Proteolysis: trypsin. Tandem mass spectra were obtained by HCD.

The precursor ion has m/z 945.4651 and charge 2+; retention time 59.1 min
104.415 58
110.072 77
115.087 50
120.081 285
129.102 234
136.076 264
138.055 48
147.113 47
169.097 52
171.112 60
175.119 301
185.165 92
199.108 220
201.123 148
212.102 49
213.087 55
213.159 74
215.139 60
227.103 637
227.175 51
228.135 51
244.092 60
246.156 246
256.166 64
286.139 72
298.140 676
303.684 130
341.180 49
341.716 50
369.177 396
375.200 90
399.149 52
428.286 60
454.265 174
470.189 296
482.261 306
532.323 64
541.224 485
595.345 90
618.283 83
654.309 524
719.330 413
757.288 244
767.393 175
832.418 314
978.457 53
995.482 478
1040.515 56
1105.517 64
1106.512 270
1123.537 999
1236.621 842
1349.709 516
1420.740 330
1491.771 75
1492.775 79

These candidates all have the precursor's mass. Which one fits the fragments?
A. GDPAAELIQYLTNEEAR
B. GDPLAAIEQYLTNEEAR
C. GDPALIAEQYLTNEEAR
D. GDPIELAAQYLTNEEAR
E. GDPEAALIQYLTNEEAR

GDPEAALIQYLTNEEAR, labeled E. Series b and y, matched ions: 13 for A, 9 for B, 9 for C, 9 for D and 17 for E.

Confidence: firm, 99%
Annotated peaks: 1123.537 y9, 1236.621 y10, 298.140 internal-PEA, 227.103 internal-PE, 654.309 b7, 1349.709 y11, 541.224 b6, 995.482 y8, 719.330 y6, 369.177 internal-PEAA, 1420.740 y12, 832.418 y7, 482.261 internal-PEAAL, 175.119 y1, 470.189 b5, 1106.512 y9-NH3, 136.076 immonium Y, 246.156 y2, 199.108 internal-PE-CO, 767.393 b8, 595.345 internal-PEAALI, 375.200 y3, 618.283 y5, 1492.775 y13 isotope, 1491.771 y13, 1105.517 y9-H2O, 256.166 internal-AAL, 215.139 internal-LT, 244.092 internal-NE, 1040.515 b10-H2O, 213.087 internal-DP, 978.457 y8-NH3, 399.149 b4, 227.175 internal-LI